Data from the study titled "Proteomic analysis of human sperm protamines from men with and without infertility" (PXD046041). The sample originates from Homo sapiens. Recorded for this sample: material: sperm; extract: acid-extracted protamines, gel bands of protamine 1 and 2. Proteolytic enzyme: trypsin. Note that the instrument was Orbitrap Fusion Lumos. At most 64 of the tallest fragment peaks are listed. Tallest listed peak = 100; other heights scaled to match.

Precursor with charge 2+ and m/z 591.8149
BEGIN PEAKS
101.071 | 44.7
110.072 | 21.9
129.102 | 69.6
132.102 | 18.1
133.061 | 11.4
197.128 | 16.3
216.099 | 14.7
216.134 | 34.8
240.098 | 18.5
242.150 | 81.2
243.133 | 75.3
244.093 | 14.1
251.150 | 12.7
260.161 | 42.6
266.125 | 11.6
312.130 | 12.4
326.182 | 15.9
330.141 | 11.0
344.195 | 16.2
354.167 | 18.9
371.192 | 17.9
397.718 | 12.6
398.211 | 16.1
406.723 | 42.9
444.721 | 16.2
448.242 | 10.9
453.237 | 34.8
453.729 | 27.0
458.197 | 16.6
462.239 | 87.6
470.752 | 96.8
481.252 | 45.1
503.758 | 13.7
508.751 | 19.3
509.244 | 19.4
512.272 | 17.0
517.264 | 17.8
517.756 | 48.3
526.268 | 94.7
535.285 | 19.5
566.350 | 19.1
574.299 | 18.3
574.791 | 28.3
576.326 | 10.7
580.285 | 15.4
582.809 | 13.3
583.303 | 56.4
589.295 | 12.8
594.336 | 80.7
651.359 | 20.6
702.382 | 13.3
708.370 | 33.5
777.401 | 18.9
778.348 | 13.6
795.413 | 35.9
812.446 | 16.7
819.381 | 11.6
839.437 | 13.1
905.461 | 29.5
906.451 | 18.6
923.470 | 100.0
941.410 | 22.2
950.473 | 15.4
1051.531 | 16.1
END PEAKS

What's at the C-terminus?
It is leucine or isoleucine (L/I).

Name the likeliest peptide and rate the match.
SKQHLGGSQQL (99%)

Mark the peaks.
132.102 -> y1; 260.161 -> y2; 589.295 -> y6; 702.382 -> y7; 839.437 -> y8; 216.134 -> b2; 344.195 -> b3; 481.252 -> b4; 594.336 -> b5; 651.359 -> b6; 326.182 -> b6++; 795.413 -> b8; 398.211 -> b8++; 923.470 -> b9; 462.239 -> b9++; 1051.531 -> b10; 526.268 -> b10++; 242.150 -> y2-H2O; 243.133 -> y2-NH3; 371.192 -> y3-NH3; 950.473 -> y9-NH3; 576.326 -> b5-H2O; 777.401 -> b8-H2O; 905.461 -> b9-H2O; 906.451 -> b9-NH3; 453.237 -> b9-H2O++; 453.729 -> b9-NH3++; 517.264 -> b10-H2O++; 517.756 -> b10-NH3++; 582.809 -> prec-H2O++; 583.303 -> prec-NH3++; 216.099 -> internal SQ; 251.150 -> internal HL; 266.125 -> internal QH; 330.141 -> internal GGSQ; 101.071 -> imm. Q; 110.072 -> imm. H

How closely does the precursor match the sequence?
Calculated m/z 591.8149 implies an error of 0.0 ppm.

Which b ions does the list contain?
b2, b3, b4, b5, b6, b8, b9 and b10.

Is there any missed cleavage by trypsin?
1 altogether: after K2.